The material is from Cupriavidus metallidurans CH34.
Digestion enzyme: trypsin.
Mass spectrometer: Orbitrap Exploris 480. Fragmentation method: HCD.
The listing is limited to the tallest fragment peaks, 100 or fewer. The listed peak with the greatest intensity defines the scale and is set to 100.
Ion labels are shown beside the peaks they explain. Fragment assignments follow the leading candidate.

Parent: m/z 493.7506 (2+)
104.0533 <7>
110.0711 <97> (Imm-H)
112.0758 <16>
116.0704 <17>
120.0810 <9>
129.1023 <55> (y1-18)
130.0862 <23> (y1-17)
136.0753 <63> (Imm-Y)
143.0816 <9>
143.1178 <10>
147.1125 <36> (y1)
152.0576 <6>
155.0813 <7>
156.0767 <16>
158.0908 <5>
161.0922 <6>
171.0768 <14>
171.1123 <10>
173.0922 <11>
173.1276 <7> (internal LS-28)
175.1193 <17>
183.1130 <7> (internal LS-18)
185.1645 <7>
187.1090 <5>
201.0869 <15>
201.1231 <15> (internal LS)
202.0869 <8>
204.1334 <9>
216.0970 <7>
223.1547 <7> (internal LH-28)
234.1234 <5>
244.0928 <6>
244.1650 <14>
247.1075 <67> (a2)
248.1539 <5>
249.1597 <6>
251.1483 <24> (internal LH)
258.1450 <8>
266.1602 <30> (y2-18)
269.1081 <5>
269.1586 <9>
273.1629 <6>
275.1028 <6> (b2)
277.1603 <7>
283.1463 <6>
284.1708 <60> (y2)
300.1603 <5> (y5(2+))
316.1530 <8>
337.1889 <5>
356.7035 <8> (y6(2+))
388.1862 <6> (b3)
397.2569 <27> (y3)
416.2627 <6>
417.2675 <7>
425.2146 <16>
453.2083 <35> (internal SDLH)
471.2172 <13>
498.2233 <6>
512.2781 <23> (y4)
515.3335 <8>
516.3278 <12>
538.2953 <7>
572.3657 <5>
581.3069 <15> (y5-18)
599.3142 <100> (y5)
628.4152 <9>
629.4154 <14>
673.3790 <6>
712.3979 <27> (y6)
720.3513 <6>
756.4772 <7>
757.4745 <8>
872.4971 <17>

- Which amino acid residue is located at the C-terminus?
  Lysine, symbol K.

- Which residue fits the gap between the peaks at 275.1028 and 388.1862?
  Measured gap 113.0834 versus residue mass 113.0841: a match to leucine or isoleucine (L/I).

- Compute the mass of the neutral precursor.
  The value is 985.487 Da, the product of (m/z − 1.00728) and 2.

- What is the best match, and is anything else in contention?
  [Gln->pyro-Glu]-QYLSDLHK (prob. 99%)